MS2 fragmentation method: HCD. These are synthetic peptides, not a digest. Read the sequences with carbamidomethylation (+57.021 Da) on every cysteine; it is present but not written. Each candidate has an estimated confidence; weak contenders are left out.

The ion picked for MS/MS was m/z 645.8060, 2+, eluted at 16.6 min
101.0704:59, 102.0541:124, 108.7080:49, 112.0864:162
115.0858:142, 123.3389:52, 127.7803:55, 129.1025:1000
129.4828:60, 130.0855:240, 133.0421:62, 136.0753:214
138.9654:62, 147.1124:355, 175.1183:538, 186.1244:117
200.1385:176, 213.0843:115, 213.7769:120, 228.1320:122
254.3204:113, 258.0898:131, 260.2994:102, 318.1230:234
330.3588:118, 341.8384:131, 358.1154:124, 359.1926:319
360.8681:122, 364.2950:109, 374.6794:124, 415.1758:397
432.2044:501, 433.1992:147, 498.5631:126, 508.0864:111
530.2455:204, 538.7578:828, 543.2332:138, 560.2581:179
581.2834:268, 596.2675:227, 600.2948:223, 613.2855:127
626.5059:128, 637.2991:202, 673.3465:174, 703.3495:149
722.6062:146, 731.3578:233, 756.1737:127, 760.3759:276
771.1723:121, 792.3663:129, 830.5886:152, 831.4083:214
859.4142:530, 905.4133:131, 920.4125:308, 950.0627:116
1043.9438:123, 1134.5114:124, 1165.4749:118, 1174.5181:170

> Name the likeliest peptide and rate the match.
VDRCSLQPCR
Confidence: 99%

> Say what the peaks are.
101.07 = imm(Q), 112.09 = imm(R-NH3), 133.04 = imm(C(cam)), 175.12 = y_1, 258.09 = int. PC, 318.12 = y_2-NH3, 415.18 = y_3-NH3, 432.20 = y_3, 530.25 = y_8-NH3 2+, 538.76 = y_8 2+, 543.23 = y_4-NH3, 560.26 = y_4, 596.27 = y_9 2+, 637.30 = prec-NH3 2+, 673.35 = y_5, 731.36 = b_6, 760.38 = y_6, 859.41 = b_7, 920.41 = y_7, 1174.52 = y_9-NH3

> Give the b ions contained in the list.
b6 and b7.

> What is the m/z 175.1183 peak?
m/z 175.1183 is due to y_1, that is, the last residue (R), charge 1+.

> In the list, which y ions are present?
y1, y3, y4, y5, y6, y7, y8 and y9.